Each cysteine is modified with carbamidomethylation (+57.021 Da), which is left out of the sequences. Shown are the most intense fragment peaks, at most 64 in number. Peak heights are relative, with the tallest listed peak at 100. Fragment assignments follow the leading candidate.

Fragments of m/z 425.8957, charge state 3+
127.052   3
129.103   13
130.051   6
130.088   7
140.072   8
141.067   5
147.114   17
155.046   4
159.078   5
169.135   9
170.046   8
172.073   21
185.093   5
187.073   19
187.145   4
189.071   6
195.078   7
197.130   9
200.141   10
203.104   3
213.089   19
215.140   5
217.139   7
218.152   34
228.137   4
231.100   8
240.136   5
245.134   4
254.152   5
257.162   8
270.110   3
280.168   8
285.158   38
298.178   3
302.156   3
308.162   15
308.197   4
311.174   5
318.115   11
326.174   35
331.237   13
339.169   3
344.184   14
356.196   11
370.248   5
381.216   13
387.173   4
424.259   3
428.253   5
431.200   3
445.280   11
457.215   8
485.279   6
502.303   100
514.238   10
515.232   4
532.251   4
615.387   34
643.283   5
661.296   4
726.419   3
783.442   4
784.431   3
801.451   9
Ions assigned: y5+ at 502.303; int. LGN at 285.158; b3-H2O+ at 326.174; y2+ at 218.152; y6+ at 615.387; int. GN at 172.073; int. GE at 187.073; b2-H2O+ at 213.089; y1+ at 147.114; b3+ at 344.184; y3+ at 331.237; y1-H2O+ at 129.103; int. MGE at 318.115; y4+ at 445.280; int. GNIA at 356.196; y2-H2O+ at 200.141; b5-H2O+ at 514.238; y8+ at 801.451; int. TL-H2O at 197.130; b2+ at 231.100; b4-H2O+ at 457.215; y1-NH3+ at 130.088; int. LM-CO at 217.139; int. MG at 189.071; y5-NH3+ at 485.279; int. GE-CO at 159.078; b6-H2O+ at 643.283; int. TL at 215.140; y4-NH3+ at 428.253; int. NI at 228.137; y6++ at 308.197; int. LM at 245.134; int. TL-CO at 187.145; b6+ at 661.296; b5+ at 532.251; y8-H2O+ at 783.442; int. LMGE at 431.200; a2+ at 203.104; y7-H2O+ at 726.419; y8-NH3+ at 784.431; int. LMG at 302.156
First choice: ETLMGELGNIAK 0.99
Modified residues: none
Elemental formula: C54H94N14O19S
Bonds covered: 10 of 11
Organism: Homo sapiens
Observed mass: 1274.665 Da

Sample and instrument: Taxonomy: Homo sapiens. The fragments were produced by HCD.